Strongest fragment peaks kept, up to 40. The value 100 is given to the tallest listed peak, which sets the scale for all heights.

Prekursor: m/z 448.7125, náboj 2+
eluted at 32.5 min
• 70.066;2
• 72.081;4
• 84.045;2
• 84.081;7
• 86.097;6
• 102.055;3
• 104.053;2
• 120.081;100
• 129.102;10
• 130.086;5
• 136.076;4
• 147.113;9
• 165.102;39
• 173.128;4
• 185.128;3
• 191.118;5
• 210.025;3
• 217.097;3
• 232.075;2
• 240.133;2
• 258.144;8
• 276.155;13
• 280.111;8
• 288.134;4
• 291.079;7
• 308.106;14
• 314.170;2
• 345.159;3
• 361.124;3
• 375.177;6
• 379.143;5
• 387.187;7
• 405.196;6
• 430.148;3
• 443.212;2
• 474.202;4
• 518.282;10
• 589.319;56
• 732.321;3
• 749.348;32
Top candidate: FC[Carbamidomethyl]ALEEK - 99%
Calculated mass: 895.4110 Da
Explained intensity: 79%
Bond coverage: 6 of 6
Source protein: Kinesin-like protein KIF11 (KIF11, P52732)
Residues: 733-739
Protein's organism: Homo sapiens
Order not shown by the fragments: none
Fragment assignments: immonium E-H2O 84.045 | immonium K-NH3 84.081 | immonium L/I 86.097 | immonium E 102.055 | immonium F 120.081 | y1-H2O+ 129.102 | y1-NH3+ 130.086 | y1+ 147.113 | int AL 185.128 | int C[Carbamidomethyl]A 232.075 | y2-H2O+ 258.144 | y2+ 276.155 | a2+ 280.111 | b2+ 308.106 | int ALE 314.170 | int C[Carbamidomethyl]AL 345.159 | y6++ 375.177 | b3+ 379.143 | y3-H2O+ 387.187 | y3+ 405.196 | int ALEE 443.212 | int C[Carbamidomethyl]ALE 474.202 | y4+ 518.282 | y5+ 589.319 | y6-NH3+ 732.321 | y6+ 749.348

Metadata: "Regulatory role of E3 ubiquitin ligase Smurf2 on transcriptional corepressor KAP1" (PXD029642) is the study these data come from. Species of origin: Homo sapiens. The sample: strain: HEK293T; material: cells; genotype: FLAG-KAP1 overexpression. Cleavage enzyme: trypsin. Peptides were fragmented with HCD and the spectra were recorded on Q Exactive.